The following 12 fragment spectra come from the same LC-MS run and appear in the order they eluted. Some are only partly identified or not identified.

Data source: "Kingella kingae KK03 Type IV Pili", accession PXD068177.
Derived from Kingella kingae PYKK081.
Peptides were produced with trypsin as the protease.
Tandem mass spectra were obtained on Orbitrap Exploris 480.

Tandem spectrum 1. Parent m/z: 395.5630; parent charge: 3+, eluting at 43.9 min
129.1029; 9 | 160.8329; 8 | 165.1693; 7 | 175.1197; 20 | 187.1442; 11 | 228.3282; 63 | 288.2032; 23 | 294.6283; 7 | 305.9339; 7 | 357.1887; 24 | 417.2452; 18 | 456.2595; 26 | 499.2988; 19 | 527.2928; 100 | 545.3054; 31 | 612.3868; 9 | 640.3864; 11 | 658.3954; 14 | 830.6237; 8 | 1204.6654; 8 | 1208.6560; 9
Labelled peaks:
m/z 175.1197: y1+
m/z 288.2032: y2+
m/z 417.2452: y3+
m/z 545.3054: y4+
m/z 658.3954: y5+
m/z 357.1887: b3+
m/z 456.2595: b4+
m/z 527.2928: b5+
m/z 640.3864: b6+
m/z 499.2988: a5+
m/z 612.3868: a6+
Interpretation: RAEVALQELR
Conf.: very high, 99%

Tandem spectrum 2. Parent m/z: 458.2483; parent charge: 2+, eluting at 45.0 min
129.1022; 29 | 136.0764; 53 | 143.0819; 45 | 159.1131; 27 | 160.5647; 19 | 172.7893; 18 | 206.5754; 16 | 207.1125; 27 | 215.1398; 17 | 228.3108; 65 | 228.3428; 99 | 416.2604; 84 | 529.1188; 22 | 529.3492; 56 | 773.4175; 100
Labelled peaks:
m/z 416.2604: y4+
m/z 529.3492: y5+
m/z 773.4175: y7+
m/z 143.0819: b2+
Interpretation: AADELGIAR
Conf.: high, 90%

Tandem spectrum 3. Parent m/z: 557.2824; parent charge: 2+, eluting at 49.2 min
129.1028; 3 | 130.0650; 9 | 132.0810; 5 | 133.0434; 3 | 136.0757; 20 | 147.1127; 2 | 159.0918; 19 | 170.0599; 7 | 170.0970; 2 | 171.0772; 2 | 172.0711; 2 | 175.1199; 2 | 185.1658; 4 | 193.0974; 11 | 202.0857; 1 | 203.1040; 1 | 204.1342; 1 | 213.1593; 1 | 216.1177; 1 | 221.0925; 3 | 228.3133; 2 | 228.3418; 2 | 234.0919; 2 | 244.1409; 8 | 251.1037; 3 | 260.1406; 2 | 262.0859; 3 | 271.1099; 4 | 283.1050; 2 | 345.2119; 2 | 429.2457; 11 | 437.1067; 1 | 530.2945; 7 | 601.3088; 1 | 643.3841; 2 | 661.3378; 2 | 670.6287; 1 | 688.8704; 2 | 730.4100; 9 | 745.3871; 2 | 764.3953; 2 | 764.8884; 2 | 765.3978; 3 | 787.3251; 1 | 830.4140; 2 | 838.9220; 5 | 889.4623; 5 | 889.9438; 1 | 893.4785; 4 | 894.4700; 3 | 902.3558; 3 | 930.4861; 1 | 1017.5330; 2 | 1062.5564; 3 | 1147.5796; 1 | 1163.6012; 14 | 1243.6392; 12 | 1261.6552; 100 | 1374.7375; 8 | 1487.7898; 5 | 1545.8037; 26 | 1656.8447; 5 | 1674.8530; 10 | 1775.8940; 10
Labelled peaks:
m/z 147.1127: y1+
m/z 204.1342: y2+
m/z 429.2457: y4+
m/z 530.2945: y5+
m/z 643.3841: y6+
m/z 730.4100: y7+
m/z 893.4785: y8+
m/z 221.0925: b2+
m/z 129.1028: y1-H2O+
m/z 193.0974: a2+
m/z 136.0757: imm. Y
Interpretation: GYYSLTPQGK
Conf.: very high, 99%

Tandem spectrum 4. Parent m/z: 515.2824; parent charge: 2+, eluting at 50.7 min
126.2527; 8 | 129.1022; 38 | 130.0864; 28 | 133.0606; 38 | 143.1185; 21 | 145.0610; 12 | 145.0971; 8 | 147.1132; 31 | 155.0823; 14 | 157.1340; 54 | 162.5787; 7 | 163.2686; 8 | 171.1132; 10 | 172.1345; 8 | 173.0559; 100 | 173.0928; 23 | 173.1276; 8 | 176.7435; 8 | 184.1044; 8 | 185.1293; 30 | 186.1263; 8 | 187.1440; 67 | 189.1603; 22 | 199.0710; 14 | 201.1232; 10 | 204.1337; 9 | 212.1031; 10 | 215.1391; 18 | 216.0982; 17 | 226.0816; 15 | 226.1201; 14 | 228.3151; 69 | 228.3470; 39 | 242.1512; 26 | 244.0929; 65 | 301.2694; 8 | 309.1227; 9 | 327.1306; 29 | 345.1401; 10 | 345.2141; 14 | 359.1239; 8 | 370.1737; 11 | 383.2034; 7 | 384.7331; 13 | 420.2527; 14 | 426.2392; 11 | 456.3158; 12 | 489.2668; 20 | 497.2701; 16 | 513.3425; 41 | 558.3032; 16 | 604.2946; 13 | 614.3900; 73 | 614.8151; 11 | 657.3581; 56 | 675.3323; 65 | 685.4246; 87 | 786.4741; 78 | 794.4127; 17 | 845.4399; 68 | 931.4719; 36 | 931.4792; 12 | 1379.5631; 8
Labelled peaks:
m/z 147.1132: y1+
m/z 489.2668: y5+
m/z 604.2946: y6+
m/z 675.3323: y7+
m/z 845.4399: y9+
m/z 185.1293: b2+
m/z 242.1512: b3+
m/z 129.1022: y1-H2O+
m/z 130.0864: y1-NH3+
m/z 201.1232: y2-NH3+
m/z 794.4127: b9-H2O+
m/z 157.1340: a2+
m/z 244.0929: int(ADG)
m/z 359.1239: int(ADGD)
Interpretation: ALGIADGDVAK
Conf.: very high, 99%

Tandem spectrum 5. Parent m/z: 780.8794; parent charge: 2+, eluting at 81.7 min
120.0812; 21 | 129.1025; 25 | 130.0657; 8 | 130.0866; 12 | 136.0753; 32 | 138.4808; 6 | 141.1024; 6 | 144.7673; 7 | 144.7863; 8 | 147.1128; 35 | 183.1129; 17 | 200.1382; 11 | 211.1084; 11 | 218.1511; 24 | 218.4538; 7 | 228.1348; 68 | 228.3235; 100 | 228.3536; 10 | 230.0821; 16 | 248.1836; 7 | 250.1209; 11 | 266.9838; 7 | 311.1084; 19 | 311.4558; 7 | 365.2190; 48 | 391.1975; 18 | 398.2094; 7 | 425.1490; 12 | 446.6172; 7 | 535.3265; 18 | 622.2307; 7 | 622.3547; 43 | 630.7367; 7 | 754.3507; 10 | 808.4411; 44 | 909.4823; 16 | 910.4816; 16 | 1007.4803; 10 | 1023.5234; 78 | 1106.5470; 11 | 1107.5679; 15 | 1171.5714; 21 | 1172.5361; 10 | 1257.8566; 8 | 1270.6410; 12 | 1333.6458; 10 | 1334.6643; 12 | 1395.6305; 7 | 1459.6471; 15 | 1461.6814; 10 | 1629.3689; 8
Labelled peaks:
m/z 147.1128: y1+
m/z 218.1511: y2+
m/z 365.2190: y3+
m/z 535.3265: y5+
m/z 622.3547: y6+
m/z 808.4411: y7+
m/z 909.4823: y8+
m/z 1023.5234: y9+
m/z 1333.6458: y11+
m/z 228.1348: b2+
m/z 391.1975: b3+
m/z 129.1025: y1-H2O+
m/z 130.0866: y1-NH3+
m/z 211.1084: b2-NH3+
m/z 200.1382: a2+
m/z 311.1084: int(YM(ox))
m/z 425.1490: int(NYM(ox))
m/z 120.0812: imm. F
m/z 136.0753: imm. Y
m/z 910.4816: y8+ iso1
Interpretation: INYM(ox)NTWSGIFAK
Conf.: very high, 99%

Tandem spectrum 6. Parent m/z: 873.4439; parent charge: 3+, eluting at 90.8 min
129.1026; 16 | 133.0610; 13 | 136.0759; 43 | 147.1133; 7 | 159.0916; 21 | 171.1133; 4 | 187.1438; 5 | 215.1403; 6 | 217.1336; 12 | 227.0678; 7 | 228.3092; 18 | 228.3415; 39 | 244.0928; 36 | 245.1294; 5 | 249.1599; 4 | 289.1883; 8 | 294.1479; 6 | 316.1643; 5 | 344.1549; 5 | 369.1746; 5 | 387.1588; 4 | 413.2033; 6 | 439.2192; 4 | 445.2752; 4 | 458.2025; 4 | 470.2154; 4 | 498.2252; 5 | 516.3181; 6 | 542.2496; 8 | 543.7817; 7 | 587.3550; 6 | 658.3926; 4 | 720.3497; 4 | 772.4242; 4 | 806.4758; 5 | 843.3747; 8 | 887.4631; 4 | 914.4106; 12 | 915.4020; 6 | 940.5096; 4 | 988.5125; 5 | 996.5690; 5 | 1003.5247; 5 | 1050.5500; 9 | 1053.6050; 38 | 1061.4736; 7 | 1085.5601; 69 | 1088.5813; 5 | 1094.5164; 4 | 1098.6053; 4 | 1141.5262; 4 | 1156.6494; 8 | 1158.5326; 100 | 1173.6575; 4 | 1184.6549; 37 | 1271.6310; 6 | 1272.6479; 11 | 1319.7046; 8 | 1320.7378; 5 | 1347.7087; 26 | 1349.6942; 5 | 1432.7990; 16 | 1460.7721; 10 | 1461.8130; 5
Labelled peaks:
m/z 147.1133: y1+
m/z 439.2192: y3+
m/z 843.3747: y7+
m/z 914.4106: y8+
m/z 1061.4736: y9+
m/z 1158.5326: y10+
m/z 1271.6310: y11+
m/z 1053.6050: b10+
m/z 1184.6549: b11+
m/z 1347.7087: b12+
m/z 129.1026: y1-H2O+
m/z 1156.6494: a11+
m/z 316.1643: int(PFA)
m/z 136.0759: imm. Y
Interpretation: LNDRITLGLGMYIPFASSTEYEK
Conf.: high, 90%

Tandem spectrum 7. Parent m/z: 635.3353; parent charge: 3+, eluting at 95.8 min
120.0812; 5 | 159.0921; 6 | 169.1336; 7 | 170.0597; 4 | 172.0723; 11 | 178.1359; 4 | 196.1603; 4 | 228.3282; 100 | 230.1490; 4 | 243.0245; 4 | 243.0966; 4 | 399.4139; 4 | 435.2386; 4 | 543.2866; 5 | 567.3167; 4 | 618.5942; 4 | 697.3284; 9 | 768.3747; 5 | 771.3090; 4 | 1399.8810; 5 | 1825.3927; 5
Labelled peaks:
m/z 435.2386: y3+
m/z 697.3284: y5+
m/z 768.3747: y6+
m/z 172.0723: b2+
m/z 120.0812: imm. F
Interpretation: GNIPVADALATLAFDYPR
Conf.: low, 60%

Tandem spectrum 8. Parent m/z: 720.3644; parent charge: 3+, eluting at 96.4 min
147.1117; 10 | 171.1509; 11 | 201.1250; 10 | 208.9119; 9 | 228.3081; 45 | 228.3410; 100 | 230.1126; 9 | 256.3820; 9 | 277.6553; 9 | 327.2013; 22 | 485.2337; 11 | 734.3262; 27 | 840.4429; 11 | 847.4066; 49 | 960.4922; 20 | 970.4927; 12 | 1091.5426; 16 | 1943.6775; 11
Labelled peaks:
m/z 147.1117: y1+
m/z 734.3262: y6+
m/z 847.4066: y7+
m/z 960.4922: y8+
m/z 1091.5426: y9+
m/z 327.2013: b3+
m/z 840.4429: b8+
m/z 171.1509: a2+
Interpretation: VVQLGDEVEVMILDIDEDK
Conf.: high, 90%

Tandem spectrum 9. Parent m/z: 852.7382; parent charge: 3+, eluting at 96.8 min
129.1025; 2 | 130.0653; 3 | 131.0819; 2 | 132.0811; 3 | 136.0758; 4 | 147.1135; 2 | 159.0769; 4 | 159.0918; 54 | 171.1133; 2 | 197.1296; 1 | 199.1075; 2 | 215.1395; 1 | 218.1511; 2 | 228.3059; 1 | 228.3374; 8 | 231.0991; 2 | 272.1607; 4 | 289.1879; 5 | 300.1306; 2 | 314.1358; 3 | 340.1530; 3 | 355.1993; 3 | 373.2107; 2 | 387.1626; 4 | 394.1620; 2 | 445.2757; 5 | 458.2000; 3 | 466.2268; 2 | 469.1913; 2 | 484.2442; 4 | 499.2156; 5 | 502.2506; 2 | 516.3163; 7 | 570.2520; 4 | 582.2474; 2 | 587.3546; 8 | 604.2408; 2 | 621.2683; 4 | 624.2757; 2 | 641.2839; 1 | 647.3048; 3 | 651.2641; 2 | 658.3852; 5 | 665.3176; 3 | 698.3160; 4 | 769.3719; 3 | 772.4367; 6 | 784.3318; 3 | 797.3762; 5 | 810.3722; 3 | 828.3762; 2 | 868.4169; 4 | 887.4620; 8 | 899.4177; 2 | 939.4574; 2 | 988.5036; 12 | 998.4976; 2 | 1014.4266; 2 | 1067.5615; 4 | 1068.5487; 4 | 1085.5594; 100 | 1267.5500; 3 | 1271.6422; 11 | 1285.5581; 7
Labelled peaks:
m/z 147.1135: y1+
m/z 218.1511: y2+
m/z 289.1879: y3+
m/z 445.2757: y5+
m/z 516.3163: y6+
m/z 587.3546: y7+
m/z 658.3852: y8+
m/z 772.4367: y9+
m/z 887.4620: y10+
m/z 988.5036: y11+
m/z 1085.5594: y12+
m/z 1271.6422: y13+
m/z 159.0769: b2+
m/z 272.1607: b3+
m/z 373.2107: b4+
m/z 502.2506: b5+
m/z 665.3176: b6+
m/z 828.3762: b7+
m/z 899.4177: b8+
m/z 1285.5581: b12+
m/z 129.1025: y1-H2O+
m/z 1067.5615: y12-H2O+
m/z 1068.5487: y12-NH3+
m/z 355.1993: b4-H2O+
m/z 484.2442: b5-H2O+
m/z 647.3048: b6-H2O+
m/z 810.3722: b7-H2O+
m/z 1267.5500: b12-H2O+
m/z 131.0819: a2+
m/z 171.1133: int(VA)
m/z 197.1296: int(LT-H2O)
m/z 199.1075: int(PT)
m/z 215.1395: int(LT)
m/z 231.0991: int(TE)
m/z 300.1306: int(NNA)
m/z 314.1358: int(PTD)
m/z 387.1626: int(ASNN)
m/z 394.1620: int(TEY)
m/z 499.2156: int(PTDNA)
m/z 570.2520: int(PTDNAA)
m/z 136.0758: imm. Y
m/z 159.0918: imm. W
Interpretation: SALTEYYASNNAWPTDNAAAGVAAK
Conf.: very high, 99%

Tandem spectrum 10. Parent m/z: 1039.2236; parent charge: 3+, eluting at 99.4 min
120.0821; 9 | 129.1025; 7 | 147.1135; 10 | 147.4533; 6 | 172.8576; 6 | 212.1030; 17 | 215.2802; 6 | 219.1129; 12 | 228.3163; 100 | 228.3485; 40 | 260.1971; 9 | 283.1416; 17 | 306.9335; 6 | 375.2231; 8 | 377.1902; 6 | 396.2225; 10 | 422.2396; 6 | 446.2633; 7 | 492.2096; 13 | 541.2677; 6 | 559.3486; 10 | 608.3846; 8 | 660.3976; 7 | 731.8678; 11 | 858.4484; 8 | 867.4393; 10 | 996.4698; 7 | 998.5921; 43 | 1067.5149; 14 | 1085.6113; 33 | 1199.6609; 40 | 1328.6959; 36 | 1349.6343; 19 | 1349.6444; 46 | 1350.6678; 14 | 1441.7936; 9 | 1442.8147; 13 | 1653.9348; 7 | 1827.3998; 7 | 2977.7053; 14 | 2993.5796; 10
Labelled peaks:
m/z 147.1135: y1+
m/z 260.1971: y2+
m/z 375.2231: y3+
m/z 446.2633: y4+
m/z 559.3486: y5+
m/z 660.3976: y6+
m/z 998.5921: y9+
m/z 1085.6113: y10+
m/z 1199.6609: y11+
m/z 1328.6959: y12+
m/z 1441.7936: y13+
m/z 1653.9348: y15+
m/z 219.1129: b2+
m/z 492.2096: b5+
m/z 867.4393: b8+
m/z 996.4698: b9+
m/z 1067.5149: b10+
m/z 1349.6343: b13+
m/z 129.1025: y1-H2O+
m/z 212.1030: int(PN)
m/z 283.1416: int(APN)
m/z 396.2225: int(PNAI)
m/z 120.0821: imm. F
Interpretation: FAASDIYVEAPNAILVLENSPIQTLADLK
Conf.: very high, 99%

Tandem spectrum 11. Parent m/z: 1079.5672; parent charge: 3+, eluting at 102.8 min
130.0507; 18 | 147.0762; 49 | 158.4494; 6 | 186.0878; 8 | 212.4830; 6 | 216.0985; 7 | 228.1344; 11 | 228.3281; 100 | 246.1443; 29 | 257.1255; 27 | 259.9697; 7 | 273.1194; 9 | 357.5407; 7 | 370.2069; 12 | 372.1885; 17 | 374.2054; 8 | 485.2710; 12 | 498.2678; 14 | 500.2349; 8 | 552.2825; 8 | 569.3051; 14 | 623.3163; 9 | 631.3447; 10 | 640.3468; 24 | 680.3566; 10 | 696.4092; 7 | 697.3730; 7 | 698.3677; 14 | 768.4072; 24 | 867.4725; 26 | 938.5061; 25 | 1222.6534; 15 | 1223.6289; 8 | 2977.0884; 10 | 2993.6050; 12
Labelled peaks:
m/z 147.0762: y1+
m/z 246.1443: y2+
m/z 374.2054: y3+
m/z 631.3447: y6+
m/z 186.0878: b2+
m/z 257.1255: b3+
m/z 370.2069: b4+
m/z 498.2678: b6+
m/z 569.3051: b7+
m/z 640.3468: b8+
m/z 697.3730: b9+
m/z 768.4072: b10+
m/z 867.4725: b11+
m/z 938.5061: b12+
m/z 1222.6534: b15+
m/z 130.0507: y1-NH3+
m/z 228.1344: y2-H2O+
m/z 552.2825: b7-NH3+
m/z 623.3163: b8-NH3+
m/z 216.0985: int(SQ)
m/z 273.1194: int(GSQ)
m/z 372.1885: int(GSQV)
Interpretation: NAAIGAAAGAVAGNLLGGDTGSTLGGAALGGVIGSQVQ
Conf.: high, 90%

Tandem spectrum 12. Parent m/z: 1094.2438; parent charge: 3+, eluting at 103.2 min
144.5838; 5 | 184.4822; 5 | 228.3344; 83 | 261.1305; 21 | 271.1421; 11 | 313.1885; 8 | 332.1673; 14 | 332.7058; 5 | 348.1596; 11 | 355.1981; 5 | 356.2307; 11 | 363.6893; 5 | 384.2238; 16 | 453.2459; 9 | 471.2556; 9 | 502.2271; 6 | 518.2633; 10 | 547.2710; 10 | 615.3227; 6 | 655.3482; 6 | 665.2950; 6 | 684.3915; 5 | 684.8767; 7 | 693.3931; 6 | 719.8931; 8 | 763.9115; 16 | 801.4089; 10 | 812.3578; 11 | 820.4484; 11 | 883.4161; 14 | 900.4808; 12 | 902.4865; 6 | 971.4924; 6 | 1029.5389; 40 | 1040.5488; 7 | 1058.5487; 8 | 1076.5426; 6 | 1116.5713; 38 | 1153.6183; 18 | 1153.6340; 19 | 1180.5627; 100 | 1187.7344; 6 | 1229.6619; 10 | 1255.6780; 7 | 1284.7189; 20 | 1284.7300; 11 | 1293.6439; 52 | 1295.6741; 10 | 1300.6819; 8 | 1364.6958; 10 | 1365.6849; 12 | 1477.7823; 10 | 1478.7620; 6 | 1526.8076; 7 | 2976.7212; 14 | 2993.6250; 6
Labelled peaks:
m/z 518.2633: y5+
m/z 665.2950: y6+
m/z 812.3578: y7+
m/z 547.2710: y10++
m/z 1180.5627: y11+
m/z 1293.6439: y12+
m/z 1364.6958: y13+
m/z 1477.7823: y14+
m/z 271.1421: b4+
m/z 384.2238: b5+
m/z 471.2556: b6+
m/z 801.4089: b10+
m/z 900.4808: b11+
m/z 1058.5487: b13+
m/z 1284.7189: b15+
m/z 1029.5389: y10-CH4SO+
m/z 1116.5713: y11-CH4SO+
m/z 1229.6619: y12-CH4SO+
m/z 1295.6741: y26-H2O++
m/z 453.2459: b6-H2O+
m/z 655.3482: b8-H2O+
m/z 1040.5488: b13-H2O+
m/z 1153.6183: b14-H2O+
m/z 356.2307: a5+
m/z 313.1885: int(AAGL)
m/z 348.1596: int(SIM(ox))
Interpretation: AAAGLSTTGAVASLITASIM(ox)LAISPLAFM(ox)NAADK
Conf.: high, 90%